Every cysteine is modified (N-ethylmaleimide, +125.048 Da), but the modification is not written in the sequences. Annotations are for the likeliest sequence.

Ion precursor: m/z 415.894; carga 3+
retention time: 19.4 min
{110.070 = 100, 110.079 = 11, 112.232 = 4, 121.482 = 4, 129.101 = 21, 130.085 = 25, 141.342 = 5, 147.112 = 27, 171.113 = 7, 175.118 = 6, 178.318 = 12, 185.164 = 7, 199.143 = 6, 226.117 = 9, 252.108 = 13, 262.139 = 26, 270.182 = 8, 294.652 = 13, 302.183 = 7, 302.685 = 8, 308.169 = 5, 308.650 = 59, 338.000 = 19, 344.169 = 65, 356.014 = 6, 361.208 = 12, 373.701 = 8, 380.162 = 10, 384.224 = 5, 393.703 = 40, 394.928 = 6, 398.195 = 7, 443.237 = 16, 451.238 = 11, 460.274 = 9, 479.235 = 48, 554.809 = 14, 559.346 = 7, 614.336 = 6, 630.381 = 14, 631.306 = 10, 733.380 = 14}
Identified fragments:
- 147.11: y1 +K
- 262.14: y2 +D
- 361.21: y3 +V
- 460.27: y4 +V
- 559.35: y5 +V
- 630.38: y6 +A
- 384.22: y7(2+) +H
- 554.81: y11(2+)
- 252.11: b2 +HN
- 380.16: b4 +AG
- 479.24: b5 +V
- 308.65: b6(2+) +H
- 344.17: b7(2+) +A
- 393.70: b8(2+) +V
- 443.24: b9(2+) +V
- 129.10: y1-H2O
- 130.09: y1-NH3
- 451.24: a5
- 171.11: internal AV
- 199.14: internal VV
- 270.18: internal AVV
- 308.17: internal VHA
- 110.07: imm. H
Suggested sequence: HNAGVHAVVVDK
Probability correct: 0.99
Molecular formula: C54H88N18O16
Backbone bonds with an ion: 10 of 11
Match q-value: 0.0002
Observed mass: 1244.660 Da
Residues the ladder does not order: A3-G4

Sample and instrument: The study covers Yarrowia lipolytica and Rhodotorula toruloides. Sample conditions: strain: IFO0880; material: cells; method: label-free data-dependent acquisition, Orbitrap Fusion Lumos. Peptides were produced with trypsin as the protease. The method of fragmentation was HCD.